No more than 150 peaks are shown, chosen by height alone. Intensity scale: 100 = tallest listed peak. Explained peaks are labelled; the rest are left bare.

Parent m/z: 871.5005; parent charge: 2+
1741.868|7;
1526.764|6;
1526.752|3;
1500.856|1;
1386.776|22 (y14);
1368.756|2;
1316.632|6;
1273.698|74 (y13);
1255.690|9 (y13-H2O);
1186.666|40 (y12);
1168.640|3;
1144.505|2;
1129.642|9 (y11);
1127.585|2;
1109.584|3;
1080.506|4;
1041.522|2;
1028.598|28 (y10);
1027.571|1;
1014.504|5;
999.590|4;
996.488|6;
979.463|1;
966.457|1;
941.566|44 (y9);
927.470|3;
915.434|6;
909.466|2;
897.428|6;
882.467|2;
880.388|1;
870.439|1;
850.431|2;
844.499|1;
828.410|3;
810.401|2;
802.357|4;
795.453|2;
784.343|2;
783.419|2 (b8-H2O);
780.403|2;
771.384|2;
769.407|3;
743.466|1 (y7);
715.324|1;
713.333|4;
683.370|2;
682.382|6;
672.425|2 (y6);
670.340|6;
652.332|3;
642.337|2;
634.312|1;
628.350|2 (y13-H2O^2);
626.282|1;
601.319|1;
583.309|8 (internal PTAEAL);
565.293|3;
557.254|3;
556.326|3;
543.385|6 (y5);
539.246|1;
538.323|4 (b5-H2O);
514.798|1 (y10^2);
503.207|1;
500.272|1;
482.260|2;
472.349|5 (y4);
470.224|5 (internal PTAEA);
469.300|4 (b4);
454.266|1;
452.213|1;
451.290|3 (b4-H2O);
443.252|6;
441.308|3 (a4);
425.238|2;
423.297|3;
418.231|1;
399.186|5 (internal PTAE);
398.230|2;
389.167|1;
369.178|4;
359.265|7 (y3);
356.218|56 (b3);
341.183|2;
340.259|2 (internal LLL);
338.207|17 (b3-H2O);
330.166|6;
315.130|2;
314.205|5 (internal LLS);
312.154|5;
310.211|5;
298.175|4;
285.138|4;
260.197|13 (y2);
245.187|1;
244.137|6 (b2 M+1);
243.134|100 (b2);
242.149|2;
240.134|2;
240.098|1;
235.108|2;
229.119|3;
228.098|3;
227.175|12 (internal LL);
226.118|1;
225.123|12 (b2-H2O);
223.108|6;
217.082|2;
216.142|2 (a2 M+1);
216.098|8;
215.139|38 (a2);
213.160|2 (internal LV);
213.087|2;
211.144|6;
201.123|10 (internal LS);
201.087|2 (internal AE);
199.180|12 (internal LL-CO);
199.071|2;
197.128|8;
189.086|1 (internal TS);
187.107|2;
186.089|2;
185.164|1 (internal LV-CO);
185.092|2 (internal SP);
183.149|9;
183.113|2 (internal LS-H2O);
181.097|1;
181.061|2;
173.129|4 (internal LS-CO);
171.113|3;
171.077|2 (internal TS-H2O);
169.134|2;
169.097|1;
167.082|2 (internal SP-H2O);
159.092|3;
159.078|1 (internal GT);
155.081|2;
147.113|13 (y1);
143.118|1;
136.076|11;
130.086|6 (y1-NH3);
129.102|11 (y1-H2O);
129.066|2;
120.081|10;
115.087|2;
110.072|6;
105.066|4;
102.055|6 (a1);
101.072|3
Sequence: ELLLSGTSPTAEALVLK
P(correct): 99%
Formula: C78H136N18O26
Mass error: -0.5 ppm
Matched intensity: 67%
Cleavages seen: 14 of 16
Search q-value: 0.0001
Taxon: Danio rerio
Residues whose order the peaks leave open: E1-L2, P9-T10

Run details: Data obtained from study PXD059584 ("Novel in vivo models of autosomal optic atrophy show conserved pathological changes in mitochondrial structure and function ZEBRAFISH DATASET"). Source species: Danio rerio. Sample details: material: larval heads. Enzyme: trypsin. The mass spectrometer was Q Exactive. Fragment m/z values are singly charged equivalents where a charge could be assigned, and as recorded otherwise.